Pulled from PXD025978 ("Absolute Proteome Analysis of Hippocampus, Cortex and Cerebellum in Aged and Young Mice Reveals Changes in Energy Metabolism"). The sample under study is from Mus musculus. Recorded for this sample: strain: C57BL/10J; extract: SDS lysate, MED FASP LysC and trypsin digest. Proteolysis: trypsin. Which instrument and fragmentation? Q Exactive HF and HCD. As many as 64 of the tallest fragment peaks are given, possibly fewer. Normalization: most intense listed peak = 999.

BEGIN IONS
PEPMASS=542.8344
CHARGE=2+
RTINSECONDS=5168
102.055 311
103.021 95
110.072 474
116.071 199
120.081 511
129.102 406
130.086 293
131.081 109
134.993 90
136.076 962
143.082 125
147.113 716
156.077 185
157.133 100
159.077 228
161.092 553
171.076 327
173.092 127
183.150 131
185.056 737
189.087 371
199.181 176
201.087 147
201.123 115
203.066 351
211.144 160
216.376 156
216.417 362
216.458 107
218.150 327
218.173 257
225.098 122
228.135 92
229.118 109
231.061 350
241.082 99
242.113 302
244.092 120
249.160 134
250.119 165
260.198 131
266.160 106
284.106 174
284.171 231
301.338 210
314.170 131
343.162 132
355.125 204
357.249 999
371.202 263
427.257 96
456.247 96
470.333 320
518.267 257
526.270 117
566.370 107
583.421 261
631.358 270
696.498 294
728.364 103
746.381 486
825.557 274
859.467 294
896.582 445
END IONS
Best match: TSAELLLPIK
Assignment confidence: 99%
Not ruled out: nothing close
Modifications: none; Elemental formula: C50H89N11O15; Theoretical neutral mass: 1083.6540 Da; Precursor error: +0.3 ppm; Backbone bonds with an ion: 7 of 9; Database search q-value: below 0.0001; Species: Mus musculus; Observed mass: 1083.654 Da; Residues the ladder does not order: T1-S2, A3-E4
Marked peaks: imm(E) = 102.055, y1-H2O = 129.102, y1-NH3 = 130.086, y1 = 147.113, a2 = 161.092, b2-H2O = 171.076, b2 = 189.087, b3-H2O = 242.113, y2 = 260.198, internal AEL = 314.170, y3 = 357.249, internal AELL = 427.257, y4 = 470.333, y5 = 583.421, y6 = 696.498, y8 = 896.582